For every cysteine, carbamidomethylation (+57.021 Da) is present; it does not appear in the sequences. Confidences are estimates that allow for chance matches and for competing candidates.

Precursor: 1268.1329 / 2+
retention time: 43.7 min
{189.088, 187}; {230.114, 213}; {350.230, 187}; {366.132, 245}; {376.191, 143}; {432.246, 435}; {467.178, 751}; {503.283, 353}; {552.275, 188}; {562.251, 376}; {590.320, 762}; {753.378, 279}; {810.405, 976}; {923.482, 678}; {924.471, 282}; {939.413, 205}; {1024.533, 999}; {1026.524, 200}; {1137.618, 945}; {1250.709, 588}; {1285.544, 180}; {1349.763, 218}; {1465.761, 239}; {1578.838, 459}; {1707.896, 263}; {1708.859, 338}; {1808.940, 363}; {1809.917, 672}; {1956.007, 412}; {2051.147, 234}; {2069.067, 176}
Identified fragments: 1024.533 = y10, 810.405 = y8, 1137.618 = y11, 590.320 = y6, 467.178 = b4, 923.482 = y9, 1250.709 = y12, 1578.838 = y15, 432.246 = y4, 1956.007 = y18, 562.251 = b5-H2O, 1808.940 = y17, 503.283 = y5, 1708.859 = b15-NH3, 753.378 = y7, 1707.896 = y16, 366.132 = SYD internal, 1349.763 = y13, 939.413 = b8-H2O, 1026.524 = y19-NH3(2+), 189.088 = b2, 1285.544 = b11, 2069.067 = y19
Putative peptide: TSYDLFTENDVILTLGYSAGVEK
Certainty: 99%
Modifications: none | Formula: C114H175N25O40 | Monoisotopic mass: 2534.2428 Da | Intensity explained: 83% | Backbone bonds with an ion: 16 of 22 | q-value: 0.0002

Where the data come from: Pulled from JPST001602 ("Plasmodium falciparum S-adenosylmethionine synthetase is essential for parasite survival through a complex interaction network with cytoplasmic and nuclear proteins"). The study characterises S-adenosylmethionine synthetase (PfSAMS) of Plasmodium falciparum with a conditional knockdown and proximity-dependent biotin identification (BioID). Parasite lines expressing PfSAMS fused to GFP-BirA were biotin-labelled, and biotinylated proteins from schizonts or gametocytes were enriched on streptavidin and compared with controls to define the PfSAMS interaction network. Sample details: organism: Plasmodium falciparum; strain: NF54; extract: streptavidin pull-down of biotinylated proteins; method: nanoLC-MS/MS Orbitrap Exploris 480 DDA positive mode. Cleaved with trypsin. Fragmentation | HCD.